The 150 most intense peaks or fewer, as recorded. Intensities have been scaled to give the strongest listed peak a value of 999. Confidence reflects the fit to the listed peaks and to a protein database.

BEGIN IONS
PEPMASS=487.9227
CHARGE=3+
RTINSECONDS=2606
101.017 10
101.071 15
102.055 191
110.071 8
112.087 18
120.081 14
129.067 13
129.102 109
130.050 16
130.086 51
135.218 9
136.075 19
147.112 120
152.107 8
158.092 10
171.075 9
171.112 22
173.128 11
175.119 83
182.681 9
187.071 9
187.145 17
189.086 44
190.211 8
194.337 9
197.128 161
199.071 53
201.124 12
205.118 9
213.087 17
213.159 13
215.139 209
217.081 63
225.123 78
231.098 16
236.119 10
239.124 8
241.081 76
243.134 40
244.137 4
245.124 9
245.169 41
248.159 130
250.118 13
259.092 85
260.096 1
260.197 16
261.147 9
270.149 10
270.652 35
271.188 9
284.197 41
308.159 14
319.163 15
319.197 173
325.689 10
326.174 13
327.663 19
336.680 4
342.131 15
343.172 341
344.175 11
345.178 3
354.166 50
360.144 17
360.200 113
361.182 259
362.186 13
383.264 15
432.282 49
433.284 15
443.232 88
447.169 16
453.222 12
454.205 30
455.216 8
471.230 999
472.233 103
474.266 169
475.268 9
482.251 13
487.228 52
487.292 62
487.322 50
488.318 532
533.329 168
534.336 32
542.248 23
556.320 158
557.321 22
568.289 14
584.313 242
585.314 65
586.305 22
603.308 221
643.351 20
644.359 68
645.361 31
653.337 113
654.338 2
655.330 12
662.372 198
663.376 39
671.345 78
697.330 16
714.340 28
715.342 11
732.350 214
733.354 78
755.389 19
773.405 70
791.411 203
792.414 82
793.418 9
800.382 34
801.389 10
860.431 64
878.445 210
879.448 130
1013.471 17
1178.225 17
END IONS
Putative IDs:
* RADQLSEETLATK: firm, 99%
Chemical formula: C60H104N18O24; Monoisotopic mass: 1460.7471 Da; Error: -0.6 ppm; Backbone bonds with an ion: 11 of 12; Protein: AT05261p (CG31652, Q58CJ1); Organism: Drosophila melanogaster
Peak labels: 101.07 Q immonium | 102.06 E immonium | 112.09 R-NH3 immonium | 129.10 y(1)-H2O+ | 130.09 y(1)-NH3+ | 147.11 y(1)+ | 173.13 LS-CO internal | 187.07 AD internal | 187.15 TL-CO internal | 189.09 SE-CO internal | 197.13 TL-H2O internal | 199.07 SE-H2O internal | 201.12 LS internal | 213.09 ET-H2O internal | 215.14 TL internal | 217.08 SE internal | 231.10 ET internal | 236.12 b(4)++ | 241.08 EE-H2O internal | 248.16 y(2)+ | 259.09 EE internal | 260.10 EE internal isotope | 319.20 y(3)+ | 327.66 b(6)-NH3++ | 343.17 b(3)+ | 344.18 b(3)+ isotope | 345.18 b(3)+ 2nd isotope | 432.28 y(4)+ | 433.28 y(4)+ isotope | 443.23 a(4)+ | 447.17 SEET internal | 453.22 b(4)-H2O+ | 454.21 b(4)-NH3+ | 471.23 b(4)+ | 472.23 b(4)+ isotope | 482.25 p-NH3+++ | 533.33 y(5)+ | 534.34 y(5)+ isotope | 556.32 a(5)+ | 557.32 a(5)+ isotope | 584.31 b(5)+ | 585.31 b(5)+ isotope | 643.35 a(6)+ | 644.36 y(6)-H2O+ | 645.36 y(6)-H2O+ isotope | 653.34 y(12)++ | 662.37 y(6)+ | 663.38 y(6)+ isotope | 671.35 b(6)+ | 773.41 y(7)-H2O+ | 791.41 y(7)+ | 792.41 y(7)+ isotope | 793.42 y(7)+ 2nd isotope | 800.38 b(7)+ | 801.39 b(7)+ isotope | 860.43 y(8)-H2O+ | 878.45 y(8)+ | 879.45 y(8)+ isotope
Likely co-fragmented peptide: ELEELGER, charge 2, m/z 487.74; its peaks: 175.12 y(1)+ | 243.13 b(2)+ | 361.18 y(3)+ | 474.27 y(4)+ | 603.31 y(5)+ | 732.35 y(6)+

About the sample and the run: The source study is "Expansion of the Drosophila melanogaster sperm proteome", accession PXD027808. Sample origin: Drosophila melanogaster. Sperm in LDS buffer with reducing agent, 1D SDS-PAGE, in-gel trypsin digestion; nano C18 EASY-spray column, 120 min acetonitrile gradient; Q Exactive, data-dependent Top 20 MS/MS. Sample details: strain: w1118; material: sperm from seminal vesicles; time: 7 days old; medium: cornmeal medium. The digest was prepared with trypsin. Run on Q Exactive.